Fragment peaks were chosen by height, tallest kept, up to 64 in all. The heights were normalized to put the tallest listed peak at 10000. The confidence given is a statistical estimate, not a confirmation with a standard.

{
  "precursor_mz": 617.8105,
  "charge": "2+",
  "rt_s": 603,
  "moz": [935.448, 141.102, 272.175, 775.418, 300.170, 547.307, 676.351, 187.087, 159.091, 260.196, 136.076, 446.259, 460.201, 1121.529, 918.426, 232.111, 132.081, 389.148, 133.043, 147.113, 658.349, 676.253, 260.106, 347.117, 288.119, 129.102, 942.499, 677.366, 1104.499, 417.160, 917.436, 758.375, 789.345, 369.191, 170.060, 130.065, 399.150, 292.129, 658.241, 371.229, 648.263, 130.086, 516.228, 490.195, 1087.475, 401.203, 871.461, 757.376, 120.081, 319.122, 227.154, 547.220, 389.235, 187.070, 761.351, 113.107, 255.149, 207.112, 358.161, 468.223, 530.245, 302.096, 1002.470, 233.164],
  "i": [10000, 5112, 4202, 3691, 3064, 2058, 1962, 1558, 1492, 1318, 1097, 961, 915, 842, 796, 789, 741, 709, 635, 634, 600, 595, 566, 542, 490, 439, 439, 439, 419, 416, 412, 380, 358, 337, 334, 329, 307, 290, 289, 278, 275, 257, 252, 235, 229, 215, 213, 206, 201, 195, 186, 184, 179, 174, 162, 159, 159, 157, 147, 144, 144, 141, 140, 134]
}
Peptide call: LWC[+57.0215]VETGEIK - very strong
Calculated mass: 1233.6064 Da | Error: +0.1 ppm | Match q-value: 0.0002 | Observed mass: 1233.606 Da | Residues the ladder does not order: none
What each peak is: y1 = 147.113, y2 = 260.196, y3 = 389.235, y4 = 446.259, y5 = 547.307, y6 = 676.351, y7 = 775.418, y8 = 935.448, y8++ = 468.223, y9 = 1121.529, b2 = 300.170, b3 = 460.201, y1-H2O = 129.102, y1-NH3 = 130.086, y3-H2O = 371.229, y8-H2O = 917.436, y8-NH3 = 918.426, y9-NH3 = 1104.499, a2 = 272.175, GE internal = 187.070, C[+57.0215]V-CO internal = 232.111, C[+57.0215]V internal = 260.106, ETG internal = 288.119, WC[+57.0215]-CO internal = 319.122, WC[+57.0215] internal = 347.117, C[+57.0215]VE internal = 389.148, TGEI internal = 401.203, ETGE internal = 417.160, C[+57.0215]VET internal = 490.195, Imm-C(cam) = 133.043, Imm-W = 159.091

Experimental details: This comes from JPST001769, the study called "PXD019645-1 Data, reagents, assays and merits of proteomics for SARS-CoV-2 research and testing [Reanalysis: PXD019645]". Proteins were subjected to digestion with trypsin. Instrument | Orbitrap Fusion Lumos.